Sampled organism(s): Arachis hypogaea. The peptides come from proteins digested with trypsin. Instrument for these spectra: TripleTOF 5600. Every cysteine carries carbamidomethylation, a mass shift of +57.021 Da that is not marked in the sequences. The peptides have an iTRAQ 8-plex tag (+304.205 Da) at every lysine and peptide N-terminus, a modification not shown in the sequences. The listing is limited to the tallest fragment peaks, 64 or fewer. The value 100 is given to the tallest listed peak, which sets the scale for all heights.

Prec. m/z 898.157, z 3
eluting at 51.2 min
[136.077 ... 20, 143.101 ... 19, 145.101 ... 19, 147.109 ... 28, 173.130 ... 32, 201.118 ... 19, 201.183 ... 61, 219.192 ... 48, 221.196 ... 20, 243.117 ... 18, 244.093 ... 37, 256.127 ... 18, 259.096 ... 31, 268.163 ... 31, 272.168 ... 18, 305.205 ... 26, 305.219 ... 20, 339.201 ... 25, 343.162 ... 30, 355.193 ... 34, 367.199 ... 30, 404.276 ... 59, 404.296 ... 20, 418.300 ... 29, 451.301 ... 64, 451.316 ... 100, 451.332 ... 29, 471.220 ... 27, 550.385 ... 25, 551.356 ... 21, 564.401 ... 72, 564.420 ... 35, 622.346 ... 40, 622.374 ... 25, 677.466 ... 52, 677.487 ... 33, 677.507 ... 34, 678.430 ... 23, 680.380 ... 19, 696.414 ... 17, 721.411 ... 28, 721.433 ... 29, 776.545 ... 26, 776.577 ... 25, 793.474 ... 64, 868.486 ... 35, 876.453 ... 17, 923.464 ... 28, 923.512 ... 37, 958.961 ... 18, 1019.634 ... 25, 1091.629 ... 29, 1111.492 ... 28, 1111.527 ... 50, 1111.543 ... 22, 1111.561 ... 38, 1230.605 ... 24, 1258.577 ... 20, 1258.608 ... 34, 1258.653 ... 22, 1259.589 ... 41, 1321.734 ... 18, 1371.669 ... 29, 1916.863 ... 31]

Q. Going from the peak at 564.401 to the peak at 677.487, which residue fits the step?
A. Taking the difference yields 113.086, in agreement with leucine or isoleucine (L/I), residue mass 113.084.

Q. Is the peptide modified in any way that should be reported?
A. None to report.

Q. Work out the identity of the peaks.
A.
internal NEV 343.162
b1 404.276
y1 451.316
internal QNEV 471.220
b2 551.356
y2 564.401
y3 677.487
b3 680.380
y4 776.545
b5 923.464
y6 1019.634
b7 1111.543
a8 1230.605
b8 1258.608
y9 1321.734
b9 1371.669
b14 1916.863

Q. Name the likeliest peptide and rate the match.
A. VFEQDMGFLSSQNEVLLK - 0.99

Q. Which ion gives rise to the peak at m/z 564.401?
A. The peak at m/z 564.401 comes from y2, that is, the last 2 residues (LK), charge 1+.

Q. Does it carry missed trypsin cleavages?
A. No missed cleavages.